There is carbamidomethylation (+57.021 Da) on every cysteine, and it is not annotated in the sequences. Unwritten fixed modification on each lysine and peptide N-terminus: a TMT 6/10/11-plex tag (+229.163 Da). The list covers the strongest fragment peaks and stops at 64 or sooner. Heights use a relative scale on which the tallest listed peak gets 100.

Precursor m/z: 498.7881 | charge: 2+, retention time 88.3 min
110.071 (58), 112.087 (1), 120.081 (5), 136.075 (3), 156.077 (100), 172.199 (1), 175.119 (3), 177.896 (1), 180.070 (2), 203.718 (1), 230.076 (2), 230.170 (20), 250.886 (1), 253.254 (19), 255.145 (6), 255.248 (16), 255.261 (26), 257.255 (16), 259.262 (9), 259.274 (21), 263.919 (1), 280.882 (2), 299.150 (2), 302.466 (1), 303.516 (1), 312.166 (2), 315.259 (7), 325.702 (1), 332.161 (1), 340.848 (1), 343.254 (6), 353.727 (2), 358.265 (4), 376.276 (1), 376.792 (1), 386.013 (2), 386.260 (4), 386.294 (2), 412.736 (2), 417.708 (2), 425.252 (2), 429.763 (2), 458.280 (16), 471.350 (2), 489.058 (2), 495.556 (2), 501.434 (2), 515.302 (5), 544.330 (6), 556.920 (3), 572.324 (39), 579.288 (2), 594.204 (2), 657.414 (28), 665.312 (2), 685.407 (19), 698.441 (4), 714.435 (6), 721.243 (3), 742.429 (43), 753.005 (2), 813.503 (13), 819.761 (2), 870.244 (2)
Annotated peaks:
ion	m/z
y1 +H	156.077
y2 +V	255.145
y3 +G	312.166
y4 +L	425.252
b1 +L	343.254
b2 +D	458.280
b3 +G	515.302
b4 +G	572.324
b5 +L	685.407
b6 +G	742.429
a1	315.259
a4	544.330
a5	657.414
a6	714.435
internal DGG	230.076
immonium H	110.071
whole tag	230.170
Sequences that fit:
1. LDGGLGVH: 0.98
Modifications: only the fixed ones
Calculated monoisotopic mass: 995.5603 Da
Precursor error: +1.4 ppm
Bond coverage: 7 of 7
Observed mass: 995.562 Da

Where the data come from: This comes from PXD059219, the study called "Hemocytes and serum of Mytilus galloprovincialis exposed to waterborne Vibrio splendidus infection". The sample was taken from Mytilus galloprovincialis. Recorded for this sample: run type: fraction series; material: hemocytes; tmt mix: 5 control and 5 Vibrio splendidus infected pools; fraction: high pH fraction 4. Digestion: trypsin. The measurements were made on LTQ Orbitrap Elite.